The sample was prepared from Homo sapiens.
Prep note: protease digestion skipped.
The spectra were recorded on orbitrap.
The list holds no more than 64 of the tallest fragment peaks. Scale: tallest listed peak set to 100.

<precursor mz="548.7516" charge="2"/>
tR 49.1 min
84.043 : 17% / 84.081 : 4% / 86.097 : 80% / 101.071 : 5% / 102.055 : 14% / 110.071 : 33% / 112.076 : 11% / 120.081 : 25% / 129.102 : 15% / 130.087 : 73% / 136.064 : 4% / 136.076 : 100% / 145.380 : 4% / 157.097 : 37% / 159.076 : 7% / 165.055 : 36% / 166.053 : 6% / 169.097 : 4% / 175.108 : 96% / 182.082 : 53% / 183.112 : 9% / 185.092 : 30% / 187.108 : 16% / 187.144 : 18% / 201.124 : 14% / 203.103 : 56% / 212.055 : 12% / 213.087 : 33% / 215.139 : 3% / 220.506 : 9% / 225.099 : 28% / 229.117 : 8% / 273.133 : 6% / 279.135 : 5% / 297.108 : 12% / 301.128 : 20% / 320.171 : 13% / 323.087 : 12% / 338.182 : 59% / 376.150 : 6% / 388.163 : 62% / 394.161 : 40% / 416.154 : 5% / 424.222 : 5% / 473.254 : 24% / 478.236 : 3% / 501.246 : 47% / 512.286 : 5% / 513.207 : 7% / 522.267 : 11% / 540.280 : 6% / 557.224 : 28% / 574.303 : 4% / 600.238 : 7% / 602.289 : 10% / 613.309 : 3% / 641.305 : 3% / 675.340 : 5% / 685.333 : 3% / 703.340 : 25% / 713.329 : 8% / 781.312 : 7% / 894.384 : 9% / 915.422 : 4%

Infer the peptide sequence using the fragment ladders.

With a charge of 2+, the precursor at m/z 548.7516 amounts to 1095.489 Da as a neutral molecule.

Here is the y series, read from the C-terminus and starting from water plus a proton (19.018):
y1 182.082: +163.064 = Y
y2 297.108: +115.026 = D
y3 394.161: +97.053 = P
y4 557.224: +163.063 = Y
y6 781.312: +224.088 = a gap that fits H + S (order open)
Beyond the last y ion, up to the whole peptide (MH+): 315.18 = a stretch that the mass alone does not identify

Reading from the N-terminal end, the b series starts at a proton (1.007):
b2 203.103: +202.096 = a gap that fits A + M, or C + V, or T + T (order open)
b 540.280: +337.177 = a stretch that the mass alone does not identify
b 703.340: +163.060 = Y
b 915.422: +212.082 = a gap that fits D + P (order open)
Step from the final b ion to the whole peptide (MH+ - H2O): 163.06 = Y

b 203.103 plus y 781.312 differs from the neutral mass plus two protons by 113.09 = L/I

So far the sequence reads <gap 202.096>L<gap 224.088>YPDY, with masses in place of the unread parts. Mass does not tell L from I, so L stands for either.

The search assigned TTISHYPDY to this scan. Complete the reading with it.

TT accounts for the 202.096 gap (calc. 202.095).
SH accounts for the 224.088 gap (calc. 224.091).
Total: 1095.487 Da calculated, 1095.489 Da from the precursor.

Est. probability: 99%
Assignments:
- imm(L/I), 86.097
- imm(H), 110.071
- imm(Y), 136.076
- a2, 175.108
- y1, 182.082
- internal IS-18, 183.112
- b2-18, 185.092
- internal TI-28, 187.144
- internal IS, 201.124
- b2, 203.103
- internal PD, 213.087
- internal TI, 215.139
- internal SH, 225.099
- internal HY-28, 273.133
- y2, 297.108
- internal HY, 301.128
- internal ISH-18, 320.171
- internal ISH, 338.182
- y3-18, 376.150
- internal SHY, 388.163
- y3, 394.161
- internal ISHY, 501.246
- a5, 512.286
- internal HYPD, 513.207
- b5-18, 522.267
- b5, 540.280
- y4, 557.224
- b6-18, 685.333
- b6, 703.340
- y6, 781.312
- b8, 915.422